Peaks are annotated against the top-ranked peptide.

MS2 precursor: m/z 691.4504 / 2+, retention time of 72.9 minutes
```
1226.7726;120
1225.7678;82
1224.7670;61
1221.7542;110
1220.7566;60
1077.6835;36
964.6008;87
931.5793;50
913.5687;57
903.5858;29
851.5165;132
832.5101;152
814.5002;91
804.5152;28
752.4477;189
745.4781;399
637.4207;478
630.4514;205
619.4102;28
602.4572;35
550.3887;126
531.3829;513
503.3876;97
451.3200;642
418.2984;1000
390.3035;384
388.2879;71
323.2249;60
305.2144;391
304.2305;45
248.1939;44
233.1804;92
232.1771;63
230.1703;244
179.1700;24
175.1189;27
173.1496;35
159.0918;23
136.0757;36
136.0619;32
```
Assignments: 451.3200 [y(1) +K(tmtpro)] | 550.3887 [y(2) +V] | 637.4207 [y(3) +S] | 752.4477 [y(4) +D] | 851.5165 [y(5) +V] | 964.6008 [y(6) +I] | 418.2984 [b(1) +(tmtpro)-L] | 531.3829 [b(2) +I] | 630.4514 [b(3) +V] | 745.4781 [b(4) +D] | 832.5101 [b(5) +S] | 931.5793 [b(6) +V] | 619.4102 [y(3)-H2O] | 814.5002 [b(5)-H2O] | 913.5687 [b(6)-H2O] | 390.3035 [a(1)] | 503.3876 [a(2)] | 602.4572 [a(3)] | 804.5152 [a(5)] | 903.5858 [a(6)] | 305.2144 [whole tag]
Likeliest peptide: (tmtpro)-LIVDSVK(tmtpro) (99%)
Elemental formula: C51[13C]14H114N10[15N]4O17 | Calculated monoisotopic mass: 1380.8837 Da | Precursor mass error: +1.8 ppm | Cleavages seen: 6 of 6 | Neutral mass: 1380.886 Da | Residues whose order the peaks leave open: none

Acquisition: The sample originates from Mus musculus. Experimental condition: run type: fraction series; material: leukemia cells from xenograft; health: CRLF2-rearranged Ph-like B-cell acute lymphoblastic leukemia; treatment: ruxolitinib in vivo; extract: TiO2 phosphopeptide enrichment; mixed channels: ruxolitinib 0, 3, 7, 28, 56 days in two xenograft models; fraction: 5. Proteins were digested with trypsin. Peptides were fragmented with HCD and the spectra were recorded on Q Exactive HF.